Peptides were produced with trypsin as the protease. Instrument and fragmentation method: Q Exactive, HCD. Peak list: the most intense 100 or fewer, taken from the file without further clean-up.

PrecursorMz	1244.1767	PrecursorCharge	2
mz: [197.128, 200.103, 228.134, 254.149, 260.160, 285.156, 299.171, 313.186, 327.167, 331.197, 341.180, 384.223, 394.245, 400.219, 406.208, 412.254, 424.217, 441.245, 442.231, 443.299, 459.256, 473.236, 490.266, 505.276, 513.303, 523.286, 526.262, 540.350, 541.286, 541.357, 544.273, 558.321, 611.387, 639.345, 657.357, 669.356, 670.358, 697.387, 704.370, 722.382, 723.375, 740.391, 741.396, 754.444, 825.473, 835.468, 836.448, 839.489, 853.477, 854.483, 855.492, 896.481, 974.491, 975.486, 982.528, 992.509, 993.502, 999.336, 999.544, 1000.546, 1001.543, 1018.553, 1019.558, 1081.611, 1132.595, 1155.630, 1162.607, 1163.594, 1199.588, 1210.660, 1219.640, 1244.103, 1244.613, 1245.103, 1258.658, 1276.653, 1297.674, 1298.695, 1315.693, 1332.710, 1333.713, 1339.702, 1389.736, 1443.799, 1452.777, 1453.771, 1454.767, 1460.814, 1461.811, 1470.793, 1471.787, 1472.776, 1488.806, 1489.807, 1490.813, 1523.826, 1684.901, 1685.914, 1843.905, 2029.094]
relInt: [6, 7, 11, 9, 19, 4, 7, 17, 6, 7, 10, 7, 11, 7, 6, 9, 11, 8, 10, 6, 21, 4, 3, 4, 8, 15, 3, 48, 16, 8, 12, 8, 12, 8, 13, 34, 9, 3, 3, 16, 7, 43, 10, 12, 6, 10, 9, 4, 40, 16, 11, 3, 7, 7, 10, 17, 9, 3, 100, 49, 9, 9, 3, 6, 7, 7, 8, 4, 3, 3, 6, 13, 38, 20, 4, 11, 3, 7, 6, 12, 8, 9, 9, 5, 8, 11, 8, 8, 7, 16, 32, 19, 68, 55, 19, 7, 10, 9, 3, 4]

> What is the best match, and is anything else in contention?
VLNGLKETYNSLGVPVGSTVQAIQ
P(correct): 0.99

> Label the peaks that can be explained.
260.160 -> y2 +IQ, 331.197 -> y3 +A, 459.256 -> y4 +Q, 558.321 -> y5 +V, 999.544 -> y10, 1155.630 -> y12 +GV, 384.223 -> b4, 754.444 -> b7 +LKE, 1018.553 -> b9 +TY, 1132.595 -> b10 +N, 1219.640 -> b11 +S, 1332.710 -> b12 +L, 1389.736 -> b13 +G, 1488.806 -> b14 +V, 2029.094 -> b20, 313.186 -> y3-H2O, 441.245 -> y4-H2O, 442.231 -> y4-NH3, 982.528 -> y10-NH3, 1452.777 -> y15-NH3, 1315.693 -> b12-NH3, 1470.793 -> b14-H2O, 1471.787 -> b14-NH3, 1460.814 -> a14, 254.149 -> internal GVP, 285.156 -> internal LNG, 299.171 -> internal VQA, 341.180 -> internal PVGS, 400.219 -> internal TVQA, 412.254 -> internal VQAI, 1000.546 -> y10 13C, 1001.543 -> y10 13C2, 1019.558 -> b9 13C, 1333.713 -> b12 13C, 1453.771 -> y15-NH3 13C, 1454.767 -> y15-NH3 13C2, 1461.811 -> a14 13C, 1489.807 -> b14 13C, 1490.813 -> b14 13C2

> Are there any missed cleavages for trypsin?
missed=1; after K6.

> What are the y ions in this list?
y2, y3, y4, y5, y10 and y12.